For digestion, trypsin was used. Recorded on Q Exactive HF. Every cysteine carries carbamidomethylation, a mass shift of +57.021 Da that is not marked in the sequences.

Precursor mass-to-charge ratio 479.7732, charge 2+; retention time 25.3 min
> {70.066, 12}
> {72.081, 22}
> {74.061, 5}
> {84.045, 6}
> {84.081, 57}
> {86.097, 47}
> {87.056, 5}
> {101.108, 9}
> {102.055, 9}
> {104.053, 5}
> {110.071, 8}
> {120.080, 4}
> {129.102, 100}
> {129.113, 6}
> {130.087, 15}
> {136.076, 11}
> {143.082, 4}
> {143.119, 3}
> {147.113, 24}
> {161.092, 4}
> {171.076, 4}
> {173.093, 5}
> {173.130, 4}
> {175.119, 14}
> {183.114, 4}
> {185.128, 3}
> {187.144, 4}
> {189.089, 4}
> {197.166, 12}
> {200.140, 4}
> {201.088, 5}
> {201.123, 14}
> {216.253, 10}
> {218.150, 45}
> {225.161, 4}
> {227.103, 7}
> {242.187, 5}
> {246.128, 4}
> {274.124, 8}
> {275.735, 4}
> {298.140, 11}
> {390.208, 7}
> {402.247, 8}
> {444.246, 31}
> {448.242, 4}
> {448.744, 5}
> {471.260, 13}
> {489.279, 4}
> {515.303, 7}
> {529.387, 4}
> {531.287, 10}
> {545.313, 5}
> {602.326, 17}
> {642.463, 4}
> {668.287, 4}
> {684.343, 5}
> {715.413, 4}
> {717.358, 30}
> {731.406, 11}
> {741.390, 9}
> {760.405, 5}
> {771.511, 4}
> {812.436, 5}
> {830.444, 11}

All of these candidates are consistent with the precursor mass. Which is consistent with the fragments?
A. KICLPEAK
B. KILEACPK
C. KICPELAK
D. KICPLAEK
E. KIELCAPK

A, sequence KICLPEAK.

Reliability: firm
Identified fragments: 129.10 is y1-H2O, 84.08 is K-NH3 immonium, 86.10 is L/I immonium, 218.15 is y2, 444.25 is y4, 717.36 is y6, 147.11 is y1, 130.09 is y1-NH3, 201.12 is y2-NH3, 471.26 is precursor-NH3++, 70.07 is P immonium, 298.14 is int(PEA), 830.44 is y7, 102.06 is E immonium, 101.11 is a1, 741.39 is b6, 515.30 is b4, 84.05 is E-H2O immonium, 242.19 is b2, 812.44 is b7, 225.16 is b2-NH3, 200.14 is y2-H2O